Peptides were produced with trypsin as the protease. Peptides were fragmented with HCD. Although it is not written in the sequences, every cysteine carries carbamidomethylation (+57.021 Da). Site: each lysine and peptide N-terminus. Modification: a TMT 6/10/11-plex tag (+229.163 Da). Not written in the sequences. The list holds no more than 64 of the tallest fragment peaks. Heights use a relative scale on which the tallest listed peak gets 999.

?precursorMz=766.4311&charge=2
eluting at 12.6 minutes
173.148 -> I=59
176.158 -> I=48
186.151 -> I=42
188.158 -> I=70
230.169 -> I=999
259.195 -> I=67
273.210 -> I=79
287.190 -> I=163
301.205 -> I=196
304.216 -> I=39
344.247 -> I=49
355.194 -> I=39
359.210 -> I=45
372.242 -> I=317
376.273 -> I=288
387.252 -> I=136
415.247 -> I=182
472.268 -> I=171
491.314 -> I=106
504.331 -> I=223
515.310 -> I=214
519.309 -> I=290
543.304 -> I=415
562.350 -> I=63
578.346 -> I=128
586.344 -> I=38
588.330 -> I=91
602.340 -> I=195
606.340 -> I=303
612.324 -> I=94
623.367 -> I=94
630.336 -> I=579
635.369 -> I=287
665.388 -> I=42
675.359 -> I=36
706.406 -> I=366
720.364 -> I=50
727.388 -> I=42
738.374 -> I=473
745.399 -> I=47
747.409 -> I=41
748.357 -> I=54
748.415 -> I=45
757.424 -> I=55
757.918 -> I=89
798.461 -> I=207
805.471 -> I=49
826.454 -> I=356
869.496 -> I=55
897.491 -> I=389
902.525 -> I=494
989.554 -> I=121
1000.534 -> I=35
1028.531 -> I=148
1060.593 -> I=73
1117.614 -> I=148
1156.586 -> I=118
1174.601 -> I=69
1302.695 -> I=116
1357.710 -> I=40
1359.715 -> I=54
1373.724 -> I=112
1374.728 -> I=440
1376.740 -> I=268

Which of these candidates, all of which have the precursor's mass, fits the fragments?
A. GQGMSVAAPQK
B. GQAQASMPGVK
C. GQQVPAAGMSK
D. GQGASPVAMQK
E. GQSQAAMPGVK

Choice D, GQGASPVAMQK. b and y ions matched in the spectrum: 9 for A, 5 for B, 7 for C, 19 for D and 7 for E.

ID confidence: secure
Peak assignments: whole tag = 230.169 | a1+ = 259.195 | b1+ = 287.190 | internal ASPV = 355.194 | y1+ = 376.273 | a2+ = 387.252 | b2+ = 415.247 | b3+ = 472.268 | y2+ = 504.331 | a4+ = 515.310 | b4+ = 543.304 | a5+ = 602.340 | b5-H2O+ = 612.324 | b5+ = 630.336 | y3+ = 635.369 | y4+ = 706.406 | b6+ = 727.388 | precursor-H2O++ = 757.424 | precursor-NH3++ = 757.918 | a7+ = 798.461 | y5+ = 805.471 | b7+ = 826.454 | a8+ = 869.496 | b8+ = 897.491 | y6+ = 902.525 | y7+ = 989.554 | a9+ = 1000.534 | b9+ = 1028.531 | y8+ = 1060.593 | y9+ = 1117.614 | b10+ = 1156.586